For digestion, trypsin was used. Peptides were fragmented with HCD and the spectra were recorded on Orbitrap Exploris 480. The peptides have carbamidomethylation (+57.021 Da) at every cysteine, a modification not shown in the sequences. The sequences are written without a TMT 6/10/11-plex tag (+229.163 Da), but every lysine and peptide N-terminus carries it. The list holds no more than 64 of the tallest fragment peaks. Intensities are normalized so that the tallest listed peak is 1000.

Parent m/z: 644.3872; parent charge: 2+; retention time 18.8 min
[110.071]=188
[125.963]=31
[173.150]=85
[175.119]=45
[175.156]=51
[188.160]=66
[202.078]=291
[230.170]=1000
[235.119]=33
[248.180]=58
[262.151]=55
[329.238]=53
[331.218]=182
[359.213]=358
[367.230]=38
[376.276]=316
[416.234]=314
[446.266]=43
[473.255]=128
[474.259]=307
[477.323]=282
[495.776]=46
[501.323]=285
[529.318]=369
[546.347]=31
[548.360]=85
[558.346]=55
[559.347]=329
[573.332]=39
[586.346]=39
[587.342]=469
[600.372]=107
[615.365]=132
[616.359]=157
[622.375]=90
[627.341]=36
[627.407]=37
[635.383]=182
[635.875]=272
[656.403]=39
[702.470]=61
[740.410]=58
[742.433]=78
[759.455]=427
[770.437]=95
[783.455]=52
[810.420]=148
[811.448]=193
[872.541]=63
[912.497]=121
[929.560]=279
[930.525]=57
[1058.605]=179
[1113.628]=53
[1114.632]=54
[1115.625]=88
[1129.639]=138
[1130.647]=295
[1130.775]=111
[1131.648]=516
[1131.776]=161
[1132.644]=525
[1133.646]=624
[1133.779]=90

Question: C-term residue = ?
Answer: Lysine (K).

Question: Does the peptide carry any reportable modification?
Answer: Yes. On the peptide: deamidation on Q1.

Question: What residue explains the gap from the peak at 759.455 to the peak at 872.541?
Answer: With a residue mass of 113.084, leucine or isoleucine (L/I) matches the gap of 113.086.

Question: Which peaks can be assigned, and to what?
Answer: cleaved tag (230.17) | a1 (331.22) | b1 (359.21) | y1 (376.28) | b2 (416.23) | y2 (477.32) | a3 (501.32) | b3 (529.32) | y3 (548.36) | y4-H2O (627.41) | parent-H2O(2+) (635.38) | parent-NH3(2+) (635.88) | b5 (740.41) | y5-NH3 (742.43) | y5 (759.46) | a6 (783.46) | b6 (811.45) | y6 (872.54) | b7 (912.50) | y7 (929.56)

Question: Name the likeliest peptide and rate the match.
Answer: Q(+0.98)GINPATK
Conf.: 98%

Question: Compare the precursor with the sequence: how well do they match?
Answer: That is an error of -0.1 ppm, since the calculated m/z is 644.3873.